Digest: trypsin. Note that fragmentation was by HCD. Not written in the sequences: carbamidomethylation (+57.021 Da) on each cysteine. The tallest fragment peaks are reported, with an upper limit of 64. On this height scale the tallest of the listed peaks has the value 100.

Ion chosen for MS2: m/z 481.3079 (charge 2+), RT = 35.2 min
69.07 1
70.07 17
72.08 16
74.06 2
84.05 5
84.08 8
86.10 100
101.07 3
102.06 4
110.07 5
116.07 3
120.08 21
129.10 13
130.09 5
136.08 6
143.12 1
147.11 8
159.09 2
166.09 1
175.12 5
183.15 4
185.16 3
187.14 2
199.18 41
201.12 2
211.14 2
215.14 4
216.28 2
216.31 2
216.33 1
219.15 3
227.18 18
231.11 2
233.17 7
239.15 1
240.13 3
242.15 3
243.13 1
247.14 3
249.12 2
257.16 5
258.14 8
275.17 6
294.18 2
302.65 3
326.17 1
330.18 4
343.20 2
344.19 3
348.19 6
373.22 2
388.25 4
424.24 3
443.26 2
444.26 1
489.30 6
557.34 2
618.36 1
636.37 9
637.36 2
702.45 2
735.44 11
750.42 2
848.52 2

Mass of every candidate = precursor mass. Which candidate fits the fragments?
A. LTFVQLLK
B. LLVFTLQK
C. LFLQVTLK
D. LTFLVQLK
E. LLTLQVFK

B - LLVFTLQK. b and y ions matched in the spectrum: 3 for A, 8 for B, 2 for C, 4 for D and 5 for E.

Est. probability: 0.99
Explained peaks:
Imm-V: 72.08
Imm-T: 74.06
Imm-Q-NH3: 84.05
Imm-K-NH3: 84.08
Imm-L/I: 86.10
Imm-Q: 101.07
Imm-F: 120.08
y1-H2O: 129.10
y1-NH3: 130.09
y1: 147.11
TL-CO internal: 187.14
a2: 199.18
TL internal: 215.14
VF-CO internal: 219.15
b2: 227.18
FT-H2O internal: 231.11
LQ internal: 242.15
VF internal: 247.14
FT internal: 249.12
y2-H2O: 257.16
y2-NH3: 258.14
y2: 275.17
VFT-H2O internal: 330.18
TLQ internal: 343.20
VFT internal: 348.19
y3: 388.25
y4: 489.30
y5-H2O: 618.36
y5: 636.37
y6: 735.44
y7: 848.52